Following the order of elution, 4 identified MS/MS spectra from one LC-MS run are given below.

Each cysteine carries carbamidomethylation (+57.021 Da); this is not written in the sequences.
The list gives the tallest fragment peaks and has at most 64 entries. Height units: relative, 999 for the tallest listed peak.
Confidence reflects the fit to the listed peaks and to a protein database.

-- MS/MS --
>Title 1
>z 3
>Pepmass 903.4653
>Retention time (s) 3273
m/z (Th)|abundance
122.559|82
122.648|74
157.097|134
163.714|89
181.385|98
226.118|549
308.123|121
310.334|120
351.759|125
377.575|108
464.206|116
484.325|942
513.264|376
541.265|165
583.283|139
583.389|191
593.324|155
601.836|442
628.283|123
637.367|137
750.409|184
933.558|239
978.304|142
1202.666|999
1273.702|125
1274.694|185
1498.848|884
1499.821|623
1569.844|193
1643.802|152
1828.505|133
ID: SPGEGISPQSAQAPQAPGDNHVVPVLR (prob. 0.90)
Mods: none; Taxon: Homo sapiens; Observed mass: 2707.374 Da; Order not fixed by the main ion series: S1-I6, P8-Q12, A13-Q15, P17-D19, N20-V22, P24-R27
Interpreted peaks: y4 = 484.325 | y5 = 583.389 | y8 = 933.558 | y11 = 1202.666 | y11^2 = 601.836 | y12 = 1273.702 | y12^2 = 637.367 | y15 = 1569.844 | b6 = 541.265 | b7 = 628.283 | y11-NH3^2 = 593.324 | a2 = 157.097 | a6 = 513.264 | int(PQ) = 226.118 | int(PQSAQA) = 583.283

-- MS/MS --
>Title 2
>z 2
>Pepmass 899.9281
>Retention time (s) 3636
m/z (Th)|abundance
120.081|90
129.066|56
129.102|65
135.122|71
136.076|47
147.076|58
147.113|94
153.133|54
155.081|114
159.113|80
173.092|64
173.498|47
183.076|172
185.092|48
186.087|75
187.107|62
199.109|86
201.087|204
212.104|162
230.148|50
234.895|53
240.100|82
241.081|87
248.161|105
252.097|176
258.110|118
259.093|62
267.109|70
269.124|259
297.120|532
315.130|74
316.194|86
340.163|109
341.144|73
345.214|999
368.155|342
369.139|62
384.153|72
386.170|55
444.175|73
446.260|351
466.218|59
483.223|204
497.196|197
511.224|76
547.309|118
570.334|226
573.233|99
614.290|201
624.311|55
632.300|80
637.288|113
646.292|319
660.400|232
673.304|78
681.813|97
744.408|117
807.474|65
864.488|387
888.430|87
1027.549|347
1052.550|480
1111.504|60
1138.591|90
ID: EAGGAEEQYGFLTTPTK (prob. 0.99)
Mods: none; Taxon: Homo sapiens; Observed mass: 1797.842 Da; Order not fixed by the main ion series: E1-A2, E6-Q8
Interpreted peaks: y1 = 147.113 | y2 = 248.161 | y3 = 345.214 | y4 = 446.260 | y5 = 547.309 | y6 = 660.400 | y7 = 807.474 | y8 = 864.488 | y9 = 1027.549 | b2 = 201.087 | b3 = 258.110 | b4 = 315.130 | b5 = 386.170 | y1-H2O = 129.102 | y2-H2O = 230.148 | y10-NH3 = 1138.591 | b2-H2O = 183.076 | b3-H2O = 240.100 | b4-H2O = 297.120 | b5-H2O = 368.155 | b6-H2O = 497.196 | a2 = 173.092 | int(AG) = 129.066 | int(AGG) = 186.087 | int(TP) = 199.109 | int(EE-H2O) = 241.081 | int(EE) = 259.093 | Imm-F = 120.081 | Imm-Y = 136.076

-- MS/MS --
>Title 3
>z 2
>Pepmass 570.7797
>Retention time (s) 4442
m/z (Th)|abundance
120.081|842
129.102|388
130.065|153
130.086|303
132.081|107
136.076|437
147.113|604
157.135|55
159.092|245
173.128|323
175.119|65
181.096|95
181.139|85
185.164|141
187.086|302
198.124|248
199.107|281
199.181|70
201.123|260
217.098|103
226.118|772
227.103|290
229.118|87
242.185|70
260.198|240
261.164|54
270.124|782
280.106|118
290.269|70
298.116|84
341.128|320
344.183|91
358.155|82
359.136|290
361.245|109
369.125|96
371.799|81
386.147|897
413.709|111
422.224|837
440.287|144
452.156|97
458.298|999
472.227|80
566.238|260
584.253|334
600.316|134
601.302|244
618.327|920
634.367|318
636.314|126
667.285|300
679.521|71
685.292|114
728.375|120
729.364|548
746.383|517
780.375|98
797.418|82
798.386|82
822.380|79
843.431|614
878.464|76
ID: (pyro)-QWPQCPTIK (prob. 0.99)
Mods: cyclisation to pyroglutamate on the N-terminus; Taxon: Homo sapiens; Observed mass: 1139.545 Da; Order not fixed by the main ion series: Q1-W2
Interpreted peaks: y1 = 147.113 | y2 = 260.198 | y3 = 361.245 | y4 = 458.298 | y5 = 618.327 | y6 = 746.383 | y7 = 843.431 | y7^2 = 422.224 | b2 = 298.116 | y1-H2O = 129.102 | y1-NH3 = 130.086 | y2-H2O = 242.185 | y4-H2O = 440.287 | y5-H2O = 600.316 | y5-NH3 = 601.302 | y6-H2O = 728.375 | y6-NH3 = 729.364 | y7-NH3^2 = 413.709 | b2-H2O = 280.106 | a2 = 270.124 | int(PT-H2O) = 181.096 | int(PQ-CO) = 198.124 | int(PT) = 199.107 | int(PQ) = 226.118 | int(CPT-H2O) = 341.128 | int(CPT) = 359.136 | int(PQC) = 386.147 | int(PQCPT) = 584.253 | Imm-W = 159.092

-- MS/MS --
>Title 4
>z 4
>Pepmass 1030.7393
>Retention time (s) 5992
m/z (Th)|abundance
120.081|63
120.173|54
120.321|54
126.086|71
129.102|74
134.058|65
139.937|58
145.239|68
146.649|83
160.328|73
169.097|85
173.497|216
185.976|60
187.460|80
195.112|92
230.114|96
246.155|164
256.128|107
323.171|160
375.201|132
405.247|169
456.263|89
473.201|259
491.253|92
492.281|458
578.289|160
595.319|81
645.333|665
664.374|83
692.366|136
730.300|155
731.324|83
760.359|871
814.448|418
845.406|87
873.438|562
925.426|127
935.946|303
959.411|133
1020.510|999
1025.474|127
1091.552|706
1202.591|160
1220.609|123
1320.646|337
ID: EAPPPLSPPQPASPAEEDKMPPYDEQTQAFIDAAQEAR with an M+1 precursor (prob. 0.90)
Mods: none; Taxon: Homo sapiens; Observed mass: 4118.928 Da (M+1 peak); Order not fixed by the main ion series: E1-S7, P8-M20, P21-Q26, T27-Q28, A33-Q35, A37-R38
Interpreted peaks: y2 = 246.155 | y3 = 375.201 | y6 = 645.333 | y6^2 = 323.171 | y7 = 760.359 | y8 = 873.438 | y9 = 1020.510 | y10 = 1091.552 | y12 = 1320.646 | y18^2 = 1025.474 | b7 = 692.366 | y11-NH3 = 1202.591 | int(AP) = 169.097 | int(PP) = 195.112 | int(QT) = 230.114 | int(PAS) = 256.128 | int(PPPL) = 405.247 | int(PPYD) = 473.201 | int(PPPLS) = 492.281 | int(PPQPAS) = 578.289 | int(PPYDEQ) = 730.300 | Imm-F = 120.081

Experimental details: Sample source (organism): Homo sapiens. The sample: strain: HCA2-hTert; material: primary fibroblasts; genotype: ATG5 knockout; treatment: heavy SILAC labeling (13C6 Arg, 13C6 Lys); time: 2 days of labeling; medium: SILAC MEM with 15% dialyzed FBS; setting: confluent quiescent culture. Ions fragmented via HCD.